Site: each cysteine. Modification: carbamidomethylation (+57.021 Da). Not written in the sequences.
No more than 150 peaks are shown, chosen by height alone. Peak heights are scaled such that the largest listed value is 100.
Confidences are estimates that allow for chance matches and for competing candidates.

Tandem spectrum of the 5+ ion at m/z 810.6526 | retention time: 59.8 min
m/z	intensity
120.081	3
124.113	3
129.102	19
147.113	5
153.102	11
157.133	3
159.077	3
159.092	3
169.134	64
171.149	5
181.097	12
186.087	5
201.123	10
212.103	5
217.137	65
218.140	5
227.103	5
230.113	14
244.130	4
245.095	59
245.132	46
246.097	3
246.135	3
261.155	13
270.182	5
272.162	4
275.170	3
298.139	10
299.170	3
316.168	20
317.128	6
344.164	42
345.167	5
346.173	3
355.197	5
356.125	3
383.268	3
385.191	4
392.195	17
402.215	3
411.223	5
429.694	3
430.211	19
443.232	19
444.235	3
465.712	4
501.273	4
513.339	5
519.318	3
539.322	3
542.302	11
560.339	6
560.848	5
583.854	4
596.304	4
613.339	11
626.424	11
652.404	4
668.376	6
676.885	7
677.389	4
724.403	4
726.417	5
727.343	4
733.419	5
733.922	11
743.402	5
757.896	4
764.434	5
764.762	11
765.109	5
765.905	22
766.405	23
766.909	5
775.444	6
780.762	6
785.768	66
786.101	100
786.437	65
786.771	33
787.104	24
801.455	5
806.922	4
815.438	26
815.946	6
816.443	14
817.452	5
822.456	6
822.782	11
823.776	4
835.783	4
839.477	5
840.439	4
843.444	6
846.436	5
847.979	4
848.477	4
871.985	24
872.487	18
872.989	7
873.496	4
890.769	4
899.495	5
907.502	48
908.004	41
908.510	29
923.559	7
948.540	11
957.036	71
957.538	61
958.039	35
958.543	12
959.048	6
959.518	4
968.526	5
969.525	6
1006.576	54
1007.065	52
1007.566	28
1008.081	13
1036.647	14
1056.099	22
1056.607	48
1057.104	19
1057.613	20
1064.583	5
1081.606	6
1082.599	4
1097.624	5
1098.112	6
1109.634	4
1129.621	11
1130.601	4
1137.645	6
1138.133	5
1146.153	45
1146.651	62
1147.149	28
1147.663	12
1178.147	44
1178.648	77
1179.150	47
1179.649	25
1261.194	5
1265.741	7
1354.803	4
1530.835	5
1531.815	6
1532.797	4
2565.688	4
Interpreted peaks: 129.102 [y1-H2O]; 147.113 [y1]; 159.077 [internal SA]; 186.087 [internal AN]; 201.123 [internal LS]; 212.103 [internal NP]; 217.137 [a2]; 218.140 [a2+i]; 227.103 [internal PE]; 230.113 [internal TQ]; 244.130 [y2-NH3]; 245.095 [internal PM[Oxidation]]; 245.132 [b2]; 246.097 [internal PM[Oxidation]+i]; 246.135 [b2+i]; 261.155 [y2]; 270.182 [internal VVA]; 272.162 [internal LSA]; 298.139 [internal PEA]; 316.168 [b3]; 317.128 [internal MAN]; 344.164 [internal PM[Oxidation]V]; 345.167 [internal PM[Oxidation]V+i]; 383.268 [internal VVAI]; 392.195 [y3]; 402.215 [a4]; 411.223 [internal PEAL]; 430.211 [b4]; 443.232 [internal PM[Oxidation]VV]; 444.235 [internal PM[Oxidation]VV+i]; 539.322 [internal PEALK]; 542.302 [internal PM[Oxidation]VVV]; 613.339 [internal PM[Oxidation]VVVA]; 652.404 [internal PEALKI]; 668.376 [b13-NH3^2]; 676.885 [b13^2]; 677.389 [b13^2+i]; 727.343 [b7]; 733.419 [b14^2]; 765.905 [y13^2]; 766.405 [y13^2+i]; 766.909 [y13^2+2i]; 785.768 [y21^3]; 786.101 [y21^3+i]; 786.437 [y21^3+2i]; 786.771 [y21^3+3i]; 806.922 [y14-NH3^2]; 815.438 [y14^2]; 815.946 [y14^2+i]; 847.979 [b16^2]; 848.477 [b16^2+i]; 871.985 [y15^2]; 872.487 [y15^2+i]; 872.989 [y15^2+2i]; 873.496 [y15^2+3i]; 907.502 [y16^2]; 908.004 [y16^2+i]; 908.510 [y16^2+2i]; 957.036 [y17^2]; 957.538 [y17^2+i]; 958.039 [y17^2+2i]; 958.543 [y17^2+3i]; 968.526 [b9]; 1006.576 [y18^2]; 1056.099 [y19^2]; 1056.607 [y19^2+i]; 1057.104 [y19^2+2i]; 1057.613 [y19^2+3i]; 1064.583 [b10-NH3]; 1081.606 [b10]; 1097.624 [y20-CH4SO^2]; 1129.621 [y20^2]; 1146.153 [y21-CH4SO^2]; 1146.651 [y21-CH4SO^2+i]; 1147.149 [y21-CH4SO^2+2i]; 1178.147 [y21^2]; 1178.648 [y21^2+i]; 1179.150 [y21^2+2i]; 1179.649 [y21^2+3i]
Assignment: LMANPEALKILSAITQPM[Oxidation]VVVAIVGLYRTGKSYLMNK
Match probability: 99%
Mods: oxidation on M18
Elemental formula: C183H310N46O50S3
Monoisotopic mass: 4048.2291 Da
Cleavages seen: 20 of 36
From protein: Guanylate-binding protein 1 (GBP1, P32455)
Protein positions: 21-57
Observed mass: 4048.227 Da

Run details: Sampled organism(s): Homo sapiens. The digestion used trypsin. MS/MS fragmentation: HCD.